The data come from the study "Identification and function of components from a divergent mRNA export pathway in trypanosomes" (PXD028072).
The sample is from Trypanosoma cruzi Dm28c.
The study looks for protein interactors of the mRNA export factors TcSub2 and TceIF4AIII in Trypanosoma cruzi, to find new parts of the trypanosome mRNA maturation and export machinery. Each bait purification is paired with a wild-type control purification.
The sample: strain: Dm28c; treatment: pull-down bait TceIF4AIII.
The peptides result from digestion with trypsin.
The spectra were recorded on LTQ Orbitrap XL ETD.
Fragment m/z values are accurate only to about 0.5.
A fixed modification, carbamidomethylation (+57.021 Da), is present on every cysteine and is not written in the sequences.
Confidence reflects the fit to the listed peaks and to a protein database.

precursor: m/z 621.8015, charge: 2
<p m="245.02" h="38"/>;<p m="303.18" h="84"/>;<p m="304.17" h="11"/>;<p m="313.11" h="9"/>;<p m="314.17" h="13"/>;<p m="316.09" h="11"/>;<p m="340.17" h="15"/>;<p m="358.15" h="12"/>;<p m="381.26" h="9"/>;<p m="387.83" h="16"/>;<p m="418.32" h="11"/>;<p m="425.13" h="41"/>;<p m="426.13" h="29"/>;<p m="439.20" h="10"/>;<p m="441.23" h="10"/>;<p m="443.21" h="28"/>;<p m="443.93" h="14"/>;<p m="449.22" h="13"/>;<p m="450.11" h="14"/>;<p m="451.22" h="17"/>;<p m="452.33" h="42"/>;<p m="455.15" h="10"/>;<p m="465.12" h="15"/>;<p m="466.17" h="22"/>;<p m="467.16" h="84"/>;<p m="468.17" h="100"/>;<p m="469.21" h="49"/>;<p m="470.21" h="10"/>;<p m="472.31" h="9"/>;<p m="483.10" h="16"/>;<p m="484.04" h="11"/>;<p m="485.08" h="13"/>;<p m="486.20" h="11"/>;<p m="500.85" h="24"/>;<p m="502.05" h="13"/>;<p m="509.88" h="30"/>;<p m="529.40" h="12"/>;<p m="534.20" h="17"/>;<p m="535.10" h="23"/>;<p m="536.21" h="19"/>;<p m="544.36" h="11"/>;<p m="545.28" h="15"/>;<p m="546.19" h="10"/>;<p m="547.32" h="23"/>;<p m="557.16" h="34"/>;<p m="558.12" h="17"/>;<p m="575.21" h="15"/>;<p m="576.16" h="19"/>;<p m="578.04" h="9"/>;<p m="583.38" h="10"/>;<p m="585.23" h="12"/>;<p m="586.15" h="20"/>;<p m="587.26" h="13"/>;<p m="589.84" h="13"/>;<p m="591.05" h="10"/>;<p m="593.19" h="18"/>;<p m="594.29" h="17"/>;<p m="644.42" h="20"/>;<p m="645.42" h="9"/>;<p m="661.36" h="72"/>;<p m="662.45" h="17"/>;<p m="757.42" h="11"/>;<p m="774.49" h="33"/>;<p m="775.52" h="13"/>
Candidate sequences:
* (-17.03)-QIDELNEDKR - 99%
Formula: C51H83N15O21; Bond coverage: 6 of 9; Protein: 9,11-endoperoxide prostaglandin H2 reductase (Tc00.1047053511287.49, Q4DJ07); Species: Trypanosoma cruzi; Neutral mass: 1241.588 Da; Residues whose order the peaks leave open: Q1-D3, K9-R10
Ion assignments: y2 at 303.18; y5 at 661.36; y7(2+) at 452.33; y6 at 774.49; y4 at 547.32; b4-18 at 451.22; y5 isotope at 662.45; b3 at 340.17; y6 isotope at 775.52; y6-17 at 757.42; y3 at 418.32; a4 at 441.23